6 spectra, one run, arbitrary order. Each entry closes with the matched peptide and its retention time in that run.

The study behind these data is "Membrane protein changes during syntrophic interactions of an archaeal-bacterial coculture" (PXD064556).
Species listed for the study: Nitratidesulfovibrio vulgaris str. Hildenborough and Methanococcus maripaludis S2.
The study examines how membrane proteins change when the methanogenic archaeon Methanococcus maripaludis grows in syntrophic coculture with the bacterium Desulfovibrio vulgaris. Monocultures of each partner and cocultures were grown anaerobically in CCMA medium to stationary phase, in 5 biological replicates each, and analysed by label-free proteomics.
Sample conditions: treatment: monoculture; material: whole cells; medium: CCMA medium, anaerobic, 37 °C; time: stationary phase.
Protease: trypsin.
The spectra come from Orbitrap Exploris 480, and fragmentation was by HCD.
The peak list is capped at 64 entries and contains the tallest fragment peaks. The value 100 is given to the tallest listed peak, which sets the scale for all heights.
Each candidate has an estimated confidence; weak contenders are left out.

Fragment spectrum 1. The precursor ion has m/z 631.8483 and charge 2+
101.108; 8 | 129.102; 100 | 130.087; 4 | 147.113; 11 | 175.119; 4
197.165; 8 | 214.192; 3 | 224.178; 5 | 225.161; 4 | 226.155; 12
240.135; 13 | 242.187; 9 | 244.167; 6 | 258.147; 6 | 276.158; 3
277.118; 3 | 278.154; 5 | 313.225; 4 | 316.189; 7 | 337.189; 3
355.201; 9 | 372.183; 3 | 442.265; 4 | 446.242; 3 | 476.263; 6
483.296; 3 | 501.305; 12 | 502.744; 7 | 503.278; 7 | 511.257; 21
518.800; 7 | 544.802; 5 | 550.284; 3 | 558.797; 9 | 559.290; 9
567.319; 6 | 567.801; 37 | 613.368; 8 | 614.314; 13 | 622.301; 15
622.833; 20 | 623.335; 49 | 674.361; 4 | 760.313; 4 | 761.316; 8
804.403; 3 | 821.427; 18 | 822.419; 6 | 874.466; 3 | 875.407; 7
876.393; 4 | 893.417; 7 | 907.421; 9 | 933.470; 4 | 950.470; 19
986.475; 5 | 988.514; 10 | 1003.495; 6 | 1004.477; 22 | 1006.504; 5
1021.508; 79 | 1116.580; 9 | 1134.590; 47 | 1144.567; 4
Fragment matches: y1-18 (129.102), y8 (1021.508), precursor-17^2 (623.335), y9 (1134.590), y9^2 (567.801), y8-17 (1004.477), y8^2 (511.257), precursor-18^2 (622.833), y7 (950.470), y6 (821.427), y1 (147.113), b8 (988.514), b9 (1116.580), b9^2 (558.797), b2 (242.187), y9-17^2 (559.290), a1 (101.108), y8-17^2 (502.744), y8-18 (1003.495), y2-17 (258.147), b2-18 (224.178), b2-17 (225.161), y5 (674.361), y1-17 (130.087), b4 (442.265), b3 (313.225), internal-EF (277.118), a2 (214.192), y6-17 (804.403), y3-17 (372.183), b9-17^2 (550.284)
Likeliest peptide: KLAEFRENQK
Conf.: 0.99
Retention time: 8.6 min

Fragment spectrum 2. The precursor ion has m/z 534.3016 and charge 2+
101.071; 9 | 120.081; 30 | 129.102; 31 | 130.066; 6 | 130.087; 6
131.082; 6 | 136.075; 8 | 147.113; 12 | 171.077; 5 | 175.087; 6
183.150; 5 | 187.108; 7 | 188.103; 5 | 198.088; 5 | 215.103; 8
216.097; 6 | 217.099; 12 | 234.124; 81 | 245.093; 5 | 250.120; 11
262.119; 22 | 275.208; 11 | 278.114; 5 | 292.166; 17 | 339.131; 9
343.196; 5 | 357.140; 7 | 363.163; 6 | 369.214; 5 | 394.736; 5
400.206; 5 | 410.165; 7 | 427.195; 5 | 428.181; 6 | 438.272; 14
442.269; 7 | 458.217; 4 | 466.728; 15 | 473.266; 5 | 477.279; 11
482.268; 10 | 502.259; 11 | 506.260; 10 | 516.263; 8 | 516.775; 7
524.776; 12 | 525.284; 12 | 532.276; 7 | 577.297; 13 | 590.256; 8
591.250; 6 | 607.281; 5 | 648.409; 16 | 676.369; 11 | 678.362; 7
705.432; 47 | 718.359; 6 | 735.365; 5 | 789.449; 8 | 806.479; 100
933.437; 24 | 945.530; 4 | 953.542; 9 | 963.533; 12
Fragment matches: y7 (806.479), a2 (234.124), y6 (705.432), y1-18 (129.102), imm. F (120.081), b2 (262.119), internal-YK (292.166), y5 (648.409), y3 (438.272), y1 (147.113), y2 (275.208), y8^2 (477.279), y8 (953.542), y7-17 (789.449), imm. Y (136.075), b3 (363.163), y1-17 (130.087), y7-18^2 (394.736), internal-TGPI (369.214), b2-17 (245.093)
Likeliest peptide: NFTGPIYKK
Conf.: 0.99
Retention time: 14.5 min

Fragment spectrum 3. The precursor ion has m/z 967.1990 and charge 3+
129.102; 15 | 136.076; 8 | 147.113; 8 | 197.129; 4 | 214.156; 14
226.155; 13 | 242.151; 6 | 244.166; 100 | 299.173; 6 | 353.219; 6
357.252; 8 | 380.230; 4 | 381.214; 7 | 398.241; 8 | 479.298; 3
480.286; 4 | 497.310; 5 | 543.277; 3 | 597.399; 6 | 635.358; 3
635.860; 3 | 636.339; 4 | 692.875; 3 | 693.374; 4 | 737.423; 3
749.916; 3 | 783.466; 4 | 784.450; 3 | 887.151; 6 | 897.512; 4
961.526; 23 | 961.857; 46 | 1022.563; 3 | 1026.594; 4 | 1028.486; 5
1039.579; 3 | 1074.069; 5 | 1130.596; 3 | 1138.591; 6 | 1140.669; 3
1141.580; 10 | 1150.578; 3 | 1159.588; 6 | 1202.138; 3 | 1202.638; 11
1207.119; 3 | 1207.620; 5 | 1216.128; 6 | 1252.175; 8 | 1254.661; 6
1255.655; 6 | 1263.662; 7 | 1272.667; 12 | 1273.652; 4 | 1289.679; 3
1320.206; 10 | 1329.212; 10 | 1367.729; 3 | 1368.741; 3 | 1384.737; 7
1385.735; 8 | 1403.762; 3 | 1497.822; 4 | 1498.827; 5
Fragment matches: y2 (244.166), precursor-17^3 M+1 (961.857), precursor-17^3 (961.526), y1-18 (129.102), a2 (214.156), y2-18 (226.155), b24-17^2 (1320.206), imm. Y (136.076), b13-17 (1385.735), y3 (357.252), y1 (147.113), b4 (398.241), b4-17 (381.214), b23-17^2 (1263.662), y12 (1384.737), b2 (242.151), b3 (299.173), b14-17 (1498.827), b22-17^2 M+1 (1207.620), b5 (497.310), b12-18^2 (636.339), b13-17^2 (693.374), b5-17 (480.286), b4-18 (380.230), y13 (1497.822), y12^2 (692.875), b21-17^2 (1150.578), y11^2 M+1 (635.860), y21^2 (1202.138), b14-17^2 (749.916), y10 (1140.669), b5-18 (479.298), b10 (1039.579), b22-17^2 (1207.119), b7-17 (737.423), y11^2 (635.358), b10-17 (1022.563), b12 (1289.679)
Likeliest peptide: QIGVVKEGEVSYLIDENGEKELLIPK
Conf.: 0.99
Retention time: 32.9 min

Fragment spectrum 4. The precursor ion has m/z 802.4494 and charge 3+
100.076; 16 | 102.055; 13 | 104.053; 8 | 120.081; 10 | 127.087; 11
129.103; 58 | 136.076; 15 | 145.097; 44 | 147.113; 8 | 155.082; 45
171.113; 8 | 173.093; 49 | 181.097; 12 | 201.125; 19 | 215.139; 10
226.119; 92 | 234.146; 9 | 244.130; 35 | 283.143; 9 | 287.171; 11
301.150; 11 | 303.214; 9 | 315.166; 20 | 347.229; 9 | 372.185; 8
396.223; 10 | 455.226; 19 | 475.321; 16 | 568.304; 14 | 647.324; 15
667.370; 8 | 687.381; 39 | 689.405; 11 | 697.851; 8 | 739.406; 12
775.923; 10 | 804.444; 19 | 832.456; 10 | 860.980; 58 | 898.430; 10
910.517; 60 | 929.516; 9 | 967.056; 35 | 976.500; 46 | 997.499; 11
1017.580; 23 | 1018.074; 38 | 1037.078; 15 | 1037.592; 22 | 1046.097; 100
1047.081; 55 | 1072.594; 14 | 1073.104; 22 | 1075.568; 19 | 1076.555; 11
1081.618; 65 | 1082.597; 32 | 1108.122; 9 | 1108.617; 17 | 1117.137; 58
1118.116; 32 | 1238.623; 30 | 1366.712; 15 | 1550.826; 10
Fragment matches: y20^2 (1046.097), b3-18 (226.119), y21^2 (1081.618), y17^2 (910.517), y22^2 (1117.137), y1-18 (129.103), y16^2 (860.980), b2 (173.093), y9 (976.500), b2-18 (155.082), a2 (145.097), y19^2 M+1 (1018.074), b3 (244.130), y18^2 (967.056), y11 (1238.623), y19^2 (1017.580), y20-17^2 (1037.592), y21-17^2 (1073.104), b4 (315.166), y7 (804.444), y10 (1075.568), internal-IS (201.125), b6-18 (455.226), y22-17^2 (1108.617), y4 (475.321), y12 (1366.712), imm. Y (136.076), y20-18^2 (1037.078), b7-18 (568.304), y21-18^2 (1072.594), y5-17^2 (287.171), internal-TAAG (301.150), internal-TI (215.139), y14 (1550.826), y14^2 (775.923), y15^2 (832.456), y3 (347.229), y22-18^2 (1108.122), y2 (234.146), b5 (372.185), b8-18 (667.370), y1 (147.113), internal-GI (171.113)
Likeliest peptide: ATAAGTIVGIALKYVGDDVDKISK
Conf.: 0.99
Retention time: 47.8 min

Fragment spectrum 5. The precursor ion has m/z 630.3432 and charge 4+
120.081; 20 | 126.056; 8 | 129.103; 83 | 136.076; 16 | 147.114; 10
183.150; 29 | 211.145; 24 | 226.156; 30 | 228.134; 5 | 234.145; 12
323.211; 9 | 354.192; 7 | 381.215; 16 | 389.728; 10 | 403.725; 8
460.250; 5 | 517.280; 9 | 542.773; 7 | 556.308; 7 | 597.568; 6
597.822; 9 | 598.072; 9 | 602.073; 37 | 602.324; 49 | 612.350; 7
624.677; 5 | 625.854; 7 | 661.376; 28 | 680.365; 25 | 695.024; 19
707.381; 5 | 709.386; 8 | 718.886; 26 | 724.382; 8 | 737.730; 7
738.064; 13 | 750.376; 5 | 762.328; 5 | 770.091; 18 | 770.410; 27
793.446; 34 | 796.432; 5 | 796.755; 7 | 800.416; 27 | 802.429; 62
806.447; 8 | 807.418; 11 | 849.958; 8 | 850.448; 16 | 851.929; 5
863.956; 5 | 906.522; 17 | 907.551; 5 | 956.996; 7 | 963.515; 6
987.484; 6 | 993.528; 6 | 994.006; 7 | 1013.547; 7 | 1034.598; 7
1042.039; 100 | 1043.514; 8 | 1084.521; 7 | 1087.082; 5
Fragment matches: y19^2 (1042.039), y1-18 (129.103), y22^3 (802.429), y22^4 M+1 (602.324), y22^4 (602.073), y7 (793.446), internal-PK (226.156), a2 (183.150), y12^2 (661.376), y14^2 (800.416), y13^2 (718.886), y6 (680.365), b2 (211.145), imm. F (120.081), y19^3 (695.024), y8 (906.522), y3 (381.215), imm. Y (136.076), y20^3 M+1 (738.064), y2 (234.145), y1 (147.114), internal-PPK (323.211), y15^2 (849.958), y11^2 (625.854), y20^3 (737.730)
Likeliest peptide: IPPKPGTEVYDASEKILGEIFSK
Conf.: 0.99
Retention time: 44.5 min

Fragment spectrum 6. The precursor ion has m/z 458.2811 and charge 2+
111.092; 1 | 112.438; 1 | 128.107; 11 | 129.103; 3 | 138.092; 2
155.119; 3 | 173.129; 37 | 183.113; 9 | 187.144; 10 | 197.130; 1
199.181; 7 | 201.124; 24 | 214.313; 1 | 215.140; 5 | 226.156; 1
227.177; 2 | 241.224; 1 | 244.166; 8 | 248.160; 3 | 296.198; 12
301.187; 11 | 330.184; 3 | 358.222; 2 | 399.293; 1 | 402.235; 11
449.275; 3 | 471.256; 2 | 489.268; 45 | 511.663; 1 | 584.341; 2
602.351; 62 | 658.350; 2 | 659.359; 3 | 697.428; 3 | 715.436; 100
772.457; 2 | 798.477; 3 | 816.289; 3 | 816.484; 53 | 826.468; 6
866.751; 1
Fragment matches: y7 (715.436), y6 (602.351), y8 (816.484), y5 (489.268), a2 (173.129), b2 (201.124), b3-18 (296.198), y3 (301.187), y4 (402.235), internal-TL-28 (187.144), b2-18 (183.113), y2 (244.166), internal-LI-28 (199.181), internal-TL (215.140), precursor-18^2 (449.275), y1-18 (129.103), y7-18 (697.428), y8-18 (798.477), internal-LI (227.177), y7^2 (358.222), y6-18 (584.341), y5-18 (471.256), y2-18 (226.156), internal-TL-18 (197.130)
Likeliest peptide: VTLISTGPK
Conf.: 0.99
Retention time: 17.5 min